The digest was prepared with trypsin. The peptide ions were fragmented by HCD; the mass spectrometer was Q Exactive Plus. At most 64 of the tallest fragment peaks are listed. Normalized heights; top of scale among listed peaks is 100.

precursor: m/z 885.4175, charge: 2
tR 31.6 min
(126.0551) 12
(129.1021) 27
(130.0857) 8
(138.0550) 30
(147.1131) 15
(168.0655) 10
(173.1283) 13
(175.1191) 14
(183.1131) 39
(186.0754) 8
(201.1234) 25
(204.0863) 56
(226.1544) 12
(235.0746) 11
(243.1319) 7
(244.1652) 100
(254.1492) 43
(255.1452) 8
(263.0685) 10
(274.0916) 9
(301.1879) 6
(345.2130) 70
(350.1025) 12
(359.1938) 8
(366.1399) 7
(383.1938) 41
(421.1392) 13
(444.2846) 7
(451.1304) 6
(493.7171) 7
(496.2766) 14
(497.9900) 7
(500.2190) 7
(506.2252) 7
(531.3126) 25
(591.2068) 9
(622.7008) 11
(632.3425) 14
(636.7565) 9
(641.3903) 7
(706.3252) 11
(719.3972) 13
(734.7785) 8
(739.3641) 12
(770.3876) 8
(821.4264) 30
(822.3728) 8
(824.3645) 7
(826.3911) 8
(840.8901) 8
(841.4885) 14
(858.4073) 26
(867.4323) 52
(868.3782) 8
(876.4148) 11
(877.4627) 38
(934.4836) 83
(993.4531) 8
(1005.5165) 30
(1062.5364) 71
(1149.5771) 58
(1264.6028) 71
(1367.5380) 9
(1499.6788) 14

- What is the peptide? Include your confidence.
  VTASM[Oxidation]DSGAGGTSTSVTPK 99%

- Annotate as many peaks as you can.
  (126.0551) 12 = n/a
(129.1021) 27 = y1-H2O+
(130.0857) 8 = y1-NH3+
(138.0550) 30 = n/a
(147.1131) 15 = y1+
(168.0655) 10 = n/a
(173.1283) 13 = a2+
(175.1191) 14 = n/a
(183.1131) 39 = b2-H2O+
(186.0754) 8 = n/a
(201.1234) 25 = b2+
(204.0863) 56 = n/a
(226.1544) 12 = y2-H2O+
(235.0746) 11 = int(SM[Oxidation])
(243.1319) 7 = n/a
(244.1652) 100 = y2+
(254.1492) 43 = b3-H2O+
(255.1452) 8 = n/a
(263.0685) 10 = int(M[Oxidation]D)
(274.0916) 9 = n/a
(301.1879) 6 = n/a
(345.2130) 70 = y3+
(350.1025) 12 = int(SM[Oxidation]D)
(359.1938) 8 = b4+
(366.1399) 7 = n/a
(383.1938) 41 = n/a
(421.1392) 13 = int(ASM[Oxidation]D)
(444.2846) 7 = y4+
(451.1304) 6 = n/a
(493.7171) 7 = n/a
(496.2766) 14 = n/a
(497.9900) 7 = n/a
(500.2190) 7 = n/a
(506.2252) 7 = b5+
(531.3126) 25 = y5+
(591.2068) 9 = n/a
(622.7008) 11 = n/a
(632.3425) 14 = n/a
(636.7565) 9 = n/a
(641.3903) 7 = n/a
(706.3252) 11 = y15++
(719.3972) 13 = y7+
(734.7785) 8 = n/a
(739.3641) 12 = n/a
(770.3876) 8 = n/a
(821.4264) 30 = n/a
(822.3728) 8 = n/a
(824.3645) 7 = n/a
(826.3911) 8 = n/a
(840.8901) 8 = n/a
(841.4885) 14 = n/a
(858.4073) 26 = n/a
(867.4323) 52 = n/a
(868.3782) 8 = n/a
(876.4148) 11 = parent-H2O++
(877.4627) 38 = y9+
(934.4836) 83 = y10+
(993.4531) 8 = n/a
(1005.5165) 30 = y11+
(1062.5364) 71 = y12+
(1149.5771) 58 = y13+
(1264.6028) 71 = y14+
(1367.5380) 9 = n/a
(1499.6788) 14 = n/a

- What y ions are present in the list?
  y1, y2, y3, y4, y5, y7, y9, y10, y11, y12, y13, y14 and y15.

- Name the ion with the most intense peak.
  m/z 244.1652 corresponds to y2+, i.e. the last 2 residues (PK), charge 1+.